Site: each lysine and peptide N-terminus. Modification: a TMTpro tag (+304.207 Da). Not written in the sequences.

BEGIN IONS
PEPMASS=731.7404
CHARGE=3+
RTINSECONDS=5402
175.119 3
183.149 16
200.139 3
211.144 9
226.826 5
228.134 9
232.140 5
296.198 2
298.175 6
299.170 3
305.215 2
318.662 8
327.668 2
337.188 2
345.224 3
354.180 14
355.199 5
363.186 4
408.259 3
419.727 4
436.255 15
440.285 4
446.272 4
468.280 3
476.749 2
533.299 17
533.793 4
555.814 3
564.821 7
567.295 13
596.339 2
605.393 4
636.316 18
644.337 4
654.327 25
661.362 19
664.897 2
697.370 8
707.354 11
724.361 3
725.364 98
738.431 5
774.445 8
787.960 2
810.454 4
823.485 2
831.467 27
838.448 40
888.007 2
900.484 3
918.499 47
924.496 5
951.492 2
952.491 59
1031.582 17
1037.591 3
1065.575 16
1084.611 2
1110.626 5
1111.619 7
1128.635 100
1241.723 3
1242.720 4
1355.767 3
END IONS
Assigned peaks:
y1	175.119
y2	232.140
y3	345.224
y4	446.272
y5	533.299
y6	661.362
y7	774.445
y8	831.467
y9	918.499
y10	1031.582
y11	1128.635
y11(2+)	564.821
y12	1241.723
y13	1355.767
b1	436.255
b2	567.295
b3	654.327
b4	725.364
b5	838.448
b6	952.491
b7	1065.575
y6-NH3	644.337
y9-H2O	900.484
y11-H2O	1110.626
y11-NH3	1111.619
y11-H2O(2+)	555.814
b3-H2O	636.316
b4-H2O	707.354
a1	408.259
a4	697.370
a5	810.454
a6	924.496
int. LP-CO	183.149
int. LN-CO	200.139
int. LP	211.144
int. LN	228.134
int. PLS	298.175
int. ALN	299.170
int. PLSG	355.199
int. PLSGI	468.280
int. PLSGIQ	596.339
tag ion	305.215
y12 13C	1242.720
Putative IDs:
- MMSALNLPLSGIQSTLGR (confident, 99%)
Formula: C88[13C]7H166N24[15N]2O28S2
Calculated monoisotopic mass: 2192.1982 Da
Mass error: +0.5 ppm
Cleavages seen: 17 of 17
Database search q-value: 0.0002
Residues whose order the peaks leave open: none

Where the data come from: Cleavage enzyme: trypsin. MS instrument: Orbitrap Fusion Lumos.